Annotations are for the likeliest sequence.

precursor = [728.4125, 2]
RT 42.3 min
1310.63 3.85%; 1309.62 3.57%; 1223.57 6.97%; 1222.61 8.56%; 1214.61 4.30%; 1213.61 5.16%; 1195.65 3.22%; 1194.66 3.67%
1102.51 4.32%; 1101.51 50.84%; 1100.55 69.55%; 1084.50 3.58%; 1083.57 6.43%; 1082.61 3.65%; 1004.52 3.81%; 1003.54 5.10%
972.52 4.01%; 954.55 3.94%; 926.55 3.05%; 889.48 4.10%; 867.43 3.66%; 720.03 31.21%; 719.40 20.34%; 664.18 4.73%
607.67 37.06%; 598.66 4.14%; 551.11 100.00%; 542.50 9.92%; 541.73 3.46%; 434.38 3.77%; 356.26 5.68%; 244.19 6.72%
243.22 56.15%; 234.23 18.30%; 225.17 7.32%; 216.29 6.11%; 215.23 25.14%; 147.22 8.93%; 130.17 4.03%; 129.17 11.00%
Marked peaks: 551.11: y10 2+; 1100.55: y10; 243.22: b2; 1101.51: y10 isotope; 607.67: y11 2+; 215.23: a2; 234.23: y2; 129.17: y1-H2O; 147.22: y1; 1222.61: b11; 225.17: b2-H2O; 1223.57: b11 isotope; 1083.57: y10-NH3; 356.26: b3; 1213.61: y11; 1003.54: y9; 664.18: y12 2+; 1214.61: y11 isotope; 889.48: y8; 434.38: y4; 1194.66: a11; 1082.61: y10-H2O; 1084.50: y10-NH3 isotope; 1309.62: b12
Plausible peptides:
- ELLPNGLRESISK	0.99
Formula: C63H110N18O21; Error: +0.8 ppm; Backbone bonds with an ion: 8 of 12; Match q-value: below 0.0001; Measured neutral mass: 1454.810 Da; Order not fixed by the main ion series: G6-E9, S10-I11

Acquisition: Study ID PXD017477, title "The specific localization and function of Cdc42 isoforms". Material from Homo sapiens was analysed. Experimental condition: strain: HEK; material: cell lysate; extract: GFP-Trap immunoprecipitation, on-bead trypsin/LysC digest; time: 2 days after transfection. For digestion, trypsin was used. Spectra were recorded on Orbitrap Fusion using HCD fragmentation. MS2 resolution: low (0.5 m/z tolerance).